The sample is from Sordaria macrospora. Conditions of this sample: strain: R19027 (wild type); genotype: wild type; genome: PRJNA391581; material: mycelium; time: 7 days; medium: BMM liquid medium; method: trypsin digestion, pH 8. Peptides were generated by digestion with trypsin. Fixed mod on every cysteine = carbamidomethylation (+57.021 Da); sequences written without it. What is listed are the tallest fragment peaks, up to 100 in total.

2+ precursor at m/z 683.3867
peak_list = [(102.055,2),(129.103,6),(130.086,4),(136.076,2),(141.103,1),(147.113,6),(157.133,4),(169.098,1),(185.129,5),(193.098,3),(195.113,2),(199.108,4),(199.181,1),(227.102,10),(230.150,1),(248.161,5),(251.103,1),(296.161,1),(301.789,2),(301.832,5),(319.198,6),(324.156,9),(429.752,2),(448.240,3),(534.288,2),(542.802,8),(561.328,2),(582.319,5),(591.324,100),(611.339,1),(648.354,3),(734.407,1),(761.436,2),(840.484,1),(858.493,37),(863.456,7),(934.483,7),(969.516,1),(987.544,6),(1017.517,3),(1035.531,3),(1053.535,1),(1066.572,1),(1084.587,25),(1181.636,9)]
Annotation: 591.324 [y11^2] | 858.493 [y8] | 1084.587 [y10] | 227.102 [int(PE)] | 324.156 [int(PPE)] | 1181.636 [y11] | 542.802 [y10^2] | 319.198 [y3] | 987.544 [y9] | 129.103 [y1-18] | 147.113 [y1] | 248.161 [y2] | 582.319 [y11-18^2] | 185.129 [b2] | 199.108 [int(PE-28)] | 130.086 [y1-17] | 157.133 [a2] | 648.354 [y6] | 448.240 [y4] | 429.752 [y8^2] | 102.055 [imm(E)] | 195.113 [int(PP)] | 561.328 [y5] | 534.288 [y10-17^2] | 761.436 [y7] | 969.516 [y9-18] | 611.339 [int(PLSLEA)] | 840.484 [y8-18] | 230.150 [y2-18] | 141.103 [int(AP-28)] | 1066.572 [y10-18] | 169.098 [int(AP)]
Assignment: IAPPEPLSLEATK, 99%
Modifications: none | Formula: C62H104N14O20 | Monoisotopic mass: 1364.7551 Da | Cleavages seen: 11 of 12 | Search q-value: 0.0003 | Source protein: BTB domain-containing protein (SMACR_07310, A0A8S8ZHR1) | Organism: Sordaria macrospora | Peptide ends: one end was not made by the enzyme | Order not fixed by the main ion series: I1-A2